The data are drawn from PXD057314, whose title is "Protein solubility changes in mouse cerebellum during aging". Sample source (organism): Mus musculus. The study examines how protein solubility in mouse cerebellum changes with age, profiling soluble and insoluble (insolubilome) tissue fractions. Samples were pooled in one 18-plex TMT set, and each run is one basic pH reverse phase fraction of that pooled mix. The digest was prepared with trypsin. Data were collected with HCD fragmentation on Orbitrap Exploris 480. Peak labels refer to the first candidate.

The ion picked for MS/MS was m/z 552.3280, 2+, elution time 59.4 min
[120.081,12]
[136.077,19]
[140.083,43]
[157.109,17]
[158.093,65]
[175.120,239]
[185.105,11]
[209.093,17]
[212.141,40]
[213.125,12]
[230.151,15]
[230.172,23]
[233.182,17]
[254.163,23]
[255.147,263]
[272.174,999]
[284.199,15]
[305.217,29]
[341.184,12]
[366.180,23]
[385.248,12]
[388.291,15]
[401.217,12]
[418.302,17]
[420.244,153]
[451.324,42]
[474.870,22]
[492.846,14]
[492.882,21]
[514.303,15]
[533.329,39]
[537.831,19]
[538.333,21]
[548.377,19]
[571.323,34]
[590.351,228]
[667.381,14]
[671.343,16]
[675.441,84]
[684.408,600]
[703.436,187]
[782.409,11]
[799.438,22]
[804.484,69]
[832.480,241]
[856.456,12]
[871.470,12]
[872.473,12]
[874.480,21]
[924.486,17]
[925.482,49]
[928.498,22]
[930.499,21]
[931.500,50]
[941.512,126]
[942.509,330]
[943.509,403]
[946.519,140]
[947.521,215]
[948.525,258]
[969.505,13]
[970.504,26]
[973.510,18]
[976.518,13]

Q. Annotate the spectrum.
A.
  175.12 y(1) +R
  272.17 y(2) +P
  401.22 y(3) +E
  514.30 y(4) +L
  571.32 y(5) +G
  684.41 y(6) +L
  420.24 b(1) +(+304.21)-D
  533.33 b(2) +L
  590.35 b(3) +G
  703.44 b(4) +L
  832.48 b(5) +E
  157.11 y(1)-H2O
  158.09 y(1)-NH3
  254.16 y(2)-H2O
  255.15 y(2)-NH3
  667.38 y(6)-NH3
  675.44 a(4)
  804.48 a(5)
  284.20 int LGL
  305.22 cleaved tag

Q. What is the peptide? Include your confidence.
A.
1. (+304.21)-DLGLEPR, probability 99%

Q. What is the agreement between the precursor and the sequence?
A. The m/z should be 552.3226 in theory, so the error is +9.7 ppm.

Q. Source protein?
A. Probable ATP-dependent RNA helicase DDX28 (Ddx28, Q9CWT6), residues 130 to 136; the same sequence is also encoded elsewhere (other genes: 6).

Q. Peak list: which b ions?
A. b1, b2, b3, b4 and b5.